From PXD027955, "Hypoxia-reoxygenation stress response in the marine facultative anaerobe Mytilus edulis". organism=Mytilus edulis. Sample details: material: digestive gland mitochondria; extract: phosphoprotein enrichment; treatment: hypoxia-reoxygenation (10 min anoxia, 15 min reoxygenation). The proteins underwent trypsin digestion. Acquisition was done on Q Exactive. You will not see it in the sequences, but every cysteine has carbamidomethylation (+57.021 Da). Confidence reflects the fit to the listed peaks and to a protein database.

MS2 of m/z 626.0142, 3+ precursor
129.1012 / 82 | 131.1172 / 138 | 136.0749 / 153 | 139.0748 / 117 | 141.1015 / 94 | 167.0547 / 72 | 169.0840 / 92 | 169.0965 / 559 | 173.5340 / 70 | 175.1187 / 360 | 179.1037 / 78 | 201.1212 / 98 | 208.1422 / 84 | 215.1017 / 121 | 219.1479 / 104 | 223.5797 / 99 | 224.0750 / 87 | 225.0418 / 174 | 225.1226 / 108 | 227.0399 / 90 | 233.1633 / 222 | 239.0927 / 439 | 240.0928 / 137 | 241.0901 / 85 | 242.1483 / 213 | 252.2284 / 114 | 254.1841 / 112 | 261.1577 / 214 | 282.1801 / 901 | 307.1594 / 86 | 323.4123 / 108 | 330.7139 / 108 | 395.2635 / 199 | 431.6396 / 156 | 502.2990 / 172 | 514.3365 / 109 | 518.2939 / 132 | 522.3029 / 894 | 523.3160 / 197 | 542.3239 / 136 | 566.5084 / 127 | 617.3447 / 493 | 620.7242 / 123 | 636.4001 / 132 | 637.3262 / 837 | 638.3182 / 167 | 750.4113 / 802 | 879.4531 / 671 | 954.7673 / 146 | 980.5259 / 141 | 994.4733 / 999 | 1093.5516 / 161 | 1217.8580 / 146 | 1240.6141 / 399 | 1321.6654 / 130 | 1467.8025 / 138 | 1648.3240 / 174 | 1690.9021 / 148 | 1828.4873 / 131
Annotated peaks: 141.1015 int. PA-CO | 169.0965 int. PA | 175.1187 y1 | 215.1017 int. VD | 225.1226 b2-NH3 | 233.1633 int. IF-CO | 242.1483 b2 | 261.1577 int. IF | 282.1801 int. PAI | 395.2635 int. PAII | 522.3029 y4 | 523.3160 b5 | 636.4001 b6 | 637.3262 y5 | 750.4113 y6 | 879.4531 y7 | 980.5259 b9-NH3 | 994.4733 y8 | 1093.5516 y9 | 1240.6141 y10
Interpretation: LQPAIIFVDEIDSFLR (prob. 0.99)
Modified residues: none
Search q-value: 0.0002
Residues the ladder does not order: L1-Q2, P3-I5, S13-L15